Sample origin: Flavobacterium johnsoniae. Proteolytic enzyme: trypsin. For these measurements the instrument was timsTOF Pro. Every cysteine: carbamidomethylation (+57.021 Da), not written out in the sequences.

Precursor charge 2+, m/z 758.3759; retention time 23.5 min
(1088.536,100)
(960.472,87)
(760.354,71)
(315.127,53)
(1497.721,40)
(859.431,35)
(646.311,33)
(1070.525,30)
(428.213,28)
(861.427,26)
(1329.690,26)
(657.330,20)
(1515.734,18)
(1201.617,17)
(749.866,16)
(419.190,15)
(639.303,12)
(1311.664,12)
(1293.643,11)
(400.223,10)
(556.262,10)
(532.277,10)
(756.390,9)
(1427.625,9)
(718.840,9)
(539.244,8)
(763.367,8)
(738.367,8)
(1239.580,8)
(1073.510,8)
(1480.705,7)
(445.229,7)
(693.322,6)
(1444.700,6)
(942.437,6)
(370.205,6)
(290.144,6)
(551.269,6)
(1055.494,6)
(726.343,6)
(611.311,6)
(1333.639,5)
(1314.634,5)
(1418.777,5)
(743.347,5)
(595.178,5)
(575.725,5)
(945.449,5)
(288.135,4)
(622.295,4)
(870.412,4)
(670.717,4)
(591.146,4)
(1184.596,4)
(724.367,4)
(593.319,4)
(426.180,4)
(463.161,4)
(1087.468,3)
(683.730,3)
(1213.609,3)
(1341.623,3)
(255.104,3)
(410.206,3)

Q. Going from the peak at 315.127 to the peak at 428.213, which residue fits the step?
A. The gap is 113.086, which matches leucine or isoleucine (L/I), residue mass 113.084.

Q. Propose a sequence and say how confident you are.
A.
* ADQIQTVNNIEDR | high

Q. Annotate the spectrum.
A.
* 290.144 = y2
* 315.127 = b3
* 370.205 = internal-QIQ
* 410.206 = b4-H2O
* 419.190 = y3
* 428.213 = b4
* 532.277 = y4
* 539.244 = b5-NH3
* 556.262 = b5
* 639.303 = b6-H2O
* 646.311 = y5
* 657.330 = b6
* 738.367 = b7-H2O
* 749.866 = prec-NH3++
* 756.390 = b7
* 760.354 = y6
* 859.431 = y7
* 960.472 = y8
* 1070.525 = y9-H2O
* 1088.536 = y9
* 1184.596 = y10-NH3
* 1201.617 = y10
* 1311.664 = y11-H2O
* 1329.690 = y11
* 1341.623 = b12
* 1444.700 = y12
* 1515.734 = prec

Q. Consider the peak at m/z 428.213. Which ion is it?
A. The ion b4 accounts for m/z 428.213: the first 4 residues (ADQI), charge 1+.

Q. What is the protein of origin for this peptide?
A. Isocitrate lyase (SAMN05444388_101170, A0A1M5FYE6), residues 129 to 141.

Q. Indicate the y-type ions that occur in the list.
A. y2, y3, y4, y5, y6, y7, y8, y9, y10, y11 and y12.